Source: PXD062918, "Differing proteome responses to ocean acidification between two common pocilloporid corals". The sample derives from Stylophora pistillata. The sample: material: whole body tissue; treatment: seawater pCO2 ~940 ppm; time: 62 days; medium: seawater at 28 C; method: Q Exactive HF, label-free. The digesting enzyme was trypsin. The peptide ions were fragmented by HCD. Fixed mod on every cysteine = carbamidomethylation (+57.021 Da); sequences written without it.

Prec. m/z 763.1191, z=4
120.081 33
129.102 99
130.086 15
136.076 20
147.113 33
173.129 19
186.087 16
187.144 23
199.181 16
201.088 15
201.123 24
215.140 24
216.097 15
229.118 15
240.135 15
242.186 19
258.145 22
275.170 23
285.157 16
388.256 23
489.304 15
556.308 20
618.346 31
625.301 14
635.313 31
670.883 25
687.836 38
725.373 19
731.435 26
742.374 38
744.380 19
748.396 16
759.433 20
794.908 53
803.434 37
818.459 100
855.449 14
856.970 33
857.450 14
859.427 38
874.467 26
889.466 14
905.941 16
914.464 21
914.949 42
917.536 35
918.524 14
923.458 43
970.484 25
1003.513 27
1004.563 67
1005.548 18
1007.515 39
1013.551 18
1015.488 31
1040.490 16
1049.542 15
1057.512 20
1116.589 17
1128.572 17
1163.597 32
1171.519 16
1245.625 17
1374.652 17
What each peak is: 147.113 y1 | 275.170 y2 | 388.256 y3 | 759.433 y7 | 874.467 y8 | 1003.513 y9 | 1116.589 y10 | 1245.625 y11 | 1374.652 y12 | 687.836 y12^2 | 744.380 y13^2 | 794.908 y14^2 | 859.427 y15^2 | 923.458 y16^2 | 1040.490 y18^2 | 242.186 b2 | 556.308 b5 | 742.374 b7 | 855.449 b8 | 970.484 b9 | 1057.512 b10 | 129.102 y1-18 | 130.086 y1-17 | 258.145 y2-17 | 857.450 y8-17 | 914.464 y16-18^2 | 914.949 y16-17^2
Likeliest peptide: LKNAEADLDSM(ox)QETIEELEDGKADLQK, near certain, 99%
Modified residues: oxidation on M11
Monoisotopic mass: 3048.4445 Da
Precursor error: +0.9 ppm
Share of listed intensity explained: 45%
Backbone bonds with an ion: 19 of 26
Protein: Myosin heavy chain, striated muscle (AWC38_SpisGene5058, A0A2B4SM05)
Organism: Stylophora pistillata
Precursor neutral mass: 3048.447 Da
Stretches of unproven order: L1-K2, N3-E5, A6-D7, G21-D24